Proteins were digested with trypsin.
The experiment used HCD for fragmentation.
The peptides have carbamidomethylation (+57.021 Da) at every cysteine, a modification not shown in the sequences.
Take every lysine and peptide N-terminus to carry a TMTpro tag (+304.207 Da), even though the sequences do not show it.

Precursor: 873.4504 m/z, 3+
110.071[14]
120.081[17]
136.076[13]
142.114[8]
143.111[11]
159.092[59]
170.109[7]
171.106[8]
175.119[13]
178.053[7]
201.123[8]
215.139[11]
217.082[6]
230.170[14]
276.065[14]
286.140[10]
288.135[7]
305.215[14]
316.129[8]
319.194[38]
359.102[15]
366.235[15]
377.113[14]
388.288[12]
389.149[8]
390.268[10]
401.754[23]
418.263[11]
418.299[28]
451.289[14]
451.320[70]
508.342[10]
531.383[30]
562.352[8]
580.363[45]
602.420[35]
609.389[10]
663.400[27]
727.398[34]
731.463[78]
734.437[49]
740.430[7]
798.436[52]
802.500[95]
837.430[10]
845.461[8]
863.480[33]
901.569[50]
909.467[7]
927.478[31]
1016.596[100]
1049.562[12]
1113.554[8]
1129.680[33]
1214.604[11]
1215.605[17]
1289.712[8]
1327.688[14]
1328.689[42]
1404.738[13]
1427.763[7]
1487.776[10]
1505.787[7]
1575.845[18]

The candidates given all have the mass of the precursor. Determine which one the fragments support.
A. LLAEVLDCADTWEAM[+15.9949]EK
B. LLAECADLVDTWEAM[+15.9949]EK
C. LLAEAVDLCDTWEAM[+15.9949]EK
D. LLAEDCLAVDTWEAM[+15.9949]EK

Pick C, LLAEAVDLCDTWEAM[+15.9949]EK. Count of matched b and y ions: 14 for A, 14 for B, 18 for C and 14 for D.

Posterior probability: 0.99
Matched peaks:
1016.596: b7
802.500: b5
731.463: b4
451.320: y1
159.092: imm(W)
798.436: y4
901.569: b6
734.437: y4-64
580.363: y2
602.420: b3
727.398: y3
1129.680: b8
863.480: y5-64
927.478: y5
531.383: b2
418.299: b1
663.400: y3-64
359.102: internal-CDT-18
377.113: internal-CDT
305.215: cleaved tag
276.065: internal-CD
1404.738: b10
1049.562: y6-64
1214.604: y7
286.140: internal-AVD
1487.776: b11-18
389.149: internal-DLC
1113.554: y6
316.129: internal-WE
1289.712: b9
562.352: y2-18
288.135: internal-TW
1505.787: b11
909.467: y5-18
217.082: internal-DT